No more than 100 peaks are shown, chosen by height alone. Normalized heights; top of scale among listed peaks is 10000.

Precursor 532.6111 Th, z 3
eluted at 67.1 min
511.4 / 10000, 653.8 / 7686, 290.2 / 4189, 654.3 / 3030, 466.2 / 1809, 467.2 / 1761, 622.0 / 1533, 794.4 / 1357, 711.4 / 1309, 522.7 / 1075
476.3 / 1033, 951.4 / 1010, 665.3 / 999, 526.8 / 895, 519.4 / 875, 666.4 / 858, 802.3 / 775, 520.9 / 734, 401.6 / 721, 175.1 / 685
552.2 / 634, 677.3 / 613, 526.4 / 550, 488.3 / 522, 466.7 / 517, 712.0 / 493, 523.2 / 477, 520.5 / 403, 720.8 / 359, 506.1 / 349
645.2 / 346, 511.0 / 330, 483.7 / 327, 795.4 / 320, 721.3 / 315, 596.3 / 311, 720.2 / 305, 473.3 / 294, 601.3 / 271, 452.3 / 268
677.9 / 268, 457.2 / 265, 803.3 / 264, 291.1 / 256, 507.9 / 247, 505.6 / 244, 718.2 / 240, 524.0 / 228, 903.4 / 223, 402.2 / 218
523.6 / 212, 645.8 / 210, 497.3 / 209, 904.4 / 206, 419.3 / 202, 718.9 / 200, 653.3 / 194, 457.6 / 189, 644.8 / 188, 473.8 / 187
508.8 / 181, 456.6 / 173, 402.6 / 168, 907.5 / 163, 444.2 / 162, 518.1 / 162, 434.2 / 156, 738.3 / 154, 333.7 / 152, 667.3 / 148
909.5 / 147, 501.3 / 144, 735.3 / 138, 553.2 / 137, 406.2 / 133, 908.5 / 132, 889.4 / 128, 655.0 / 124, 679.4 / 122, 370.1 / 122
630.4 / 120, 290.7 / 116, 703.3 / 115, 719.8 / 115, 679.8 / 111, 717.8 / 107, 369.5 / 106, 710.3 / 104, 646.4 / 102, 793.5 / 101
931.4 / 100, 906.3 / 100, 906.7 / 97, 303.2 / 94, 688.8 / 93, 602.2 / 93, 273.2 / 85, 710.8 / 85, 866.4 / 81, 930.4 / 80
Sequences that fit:
1. (tmtpro)-TLFQHLM(ox)DDR (99%)
Molecular formula: C63[13C]7H111N17[15N]2O21S
Calculated mass: 1594.8098 Da
Intensity explained: 39%
Bond coverage: 6 of 9
Protein: Phosphate-specific transport system accessory protein PhoU (KY5_3738, A0A291QB74)
Location: 163-172
Precursor neutral mass: 1594.811 Da
Peak labels:
y1: 175.1
y2: 290.2
y4: 552.2
y5: 665.3
y6: 802.3
b2: 519.4
b4: 794.4
b6²⁺: 522.7
b8²⁺: 653.8
b9²⁺: 711.4
y7²⁺ or b5²⁺: 466.2
precursor-H2O³⁺: 526.8
b2 iso1: 520.5
y4 iso1: 553.2
b4 iso1: 795.4
y6 iso1: 803.3

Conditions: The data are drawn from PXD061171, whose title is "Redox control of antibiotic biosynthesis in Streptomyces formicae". Sample: Streptomyces formicae. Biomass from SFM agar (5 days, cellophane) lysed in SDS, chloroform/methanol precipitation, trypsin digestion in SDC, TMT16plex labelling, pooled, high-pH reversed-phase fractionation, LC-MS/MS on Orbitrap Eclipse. The sample: material: whole-cell biomass; medium: SFM agar; time: 5 days growth. Proteolysis: trypsin. Spectra from Orbitrap Eclipse, fragmentation method CID. Low-resolution MS/MS; allow 0.5 m/z on fragment masses.